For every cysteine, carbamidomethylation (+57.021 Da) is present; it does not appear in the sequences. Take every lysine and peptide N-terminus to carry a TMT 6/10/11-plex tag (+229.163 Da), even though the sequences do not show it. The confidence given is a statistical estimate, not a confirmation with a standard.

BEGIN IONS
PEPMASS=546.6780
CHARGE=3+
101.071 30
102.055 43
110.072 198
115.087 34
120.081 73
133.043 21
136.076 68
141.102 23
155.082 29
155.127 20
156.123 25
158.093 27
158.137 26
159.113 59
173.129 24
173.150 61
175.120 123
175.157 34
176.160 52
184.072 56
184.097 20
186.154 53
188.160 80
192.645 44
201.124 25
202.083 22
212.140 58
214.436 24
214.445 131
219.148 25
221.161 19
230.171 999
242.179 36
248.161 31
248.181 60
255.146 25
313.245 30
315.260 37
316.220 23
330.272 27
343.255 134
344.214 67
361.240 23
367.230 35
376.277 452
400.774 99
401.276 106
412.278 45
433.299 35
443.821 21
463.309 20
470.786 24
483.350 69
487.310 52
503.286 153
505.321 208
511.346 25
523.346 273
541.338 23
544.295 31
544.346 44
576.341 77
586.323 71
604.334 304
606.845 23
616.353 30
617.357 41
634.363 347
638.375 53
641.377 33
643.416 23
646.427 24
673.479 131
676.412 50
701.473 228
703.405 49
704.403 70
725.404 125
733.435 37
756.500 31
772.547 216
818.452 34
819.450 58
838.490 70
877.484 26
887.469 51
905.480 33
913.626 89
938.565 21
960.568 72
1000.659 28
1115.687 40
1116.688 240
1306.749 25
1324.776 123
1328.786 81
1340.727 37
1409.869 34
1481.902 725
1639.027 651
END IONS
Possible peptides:
- NKVISDFK, 0.99
Modifications: only the fixed ones; Molecular formula: C67[13C]12H131N14[15N]3O19; Mass error: +0.1 ppm; Bond coverage: 7 of 7; From protein: ATP-dependent RNA helicase DDX42 (DDX42, Q86XP3); Protein positions: 538-545; Stretches of unproven order: none
Matched peaks:
* 120.081 = immonium F
* 230.171 = whole tag
* 316.220 = a1
* 344.214 = b1
* 376.277 = y1
* 400.774 = b3^2
* 523.346 = y2
* 638.375 = y3
* 673.479 = a2
* 701.473 = b2
* 725.404 = y4
* 772.547 = a3
* 838.490 = y5
* 913.626 = b4
* 1000.659 = b5
* 1115.687 = b6

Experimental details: Sample source (organism): Homo sapiens. The sample: strain: iPSC line with NKX2-1 GFP and SFTPC tdTomato reporters; material: iPSC-derived alveolar epithelial type 2 cells; genotype: doxycycline-inducible KRAS G12D in AAVS1; extract: whole proteome; tmt mix: doxycycline vs vehicle. Peptides were produced with trypsin as the protease. The mass spectrometer used for acquisition was Q Exactive HF-X. The peak lists were processed by MaxQuant, which moves fragments of known charge to their 1+ m/z.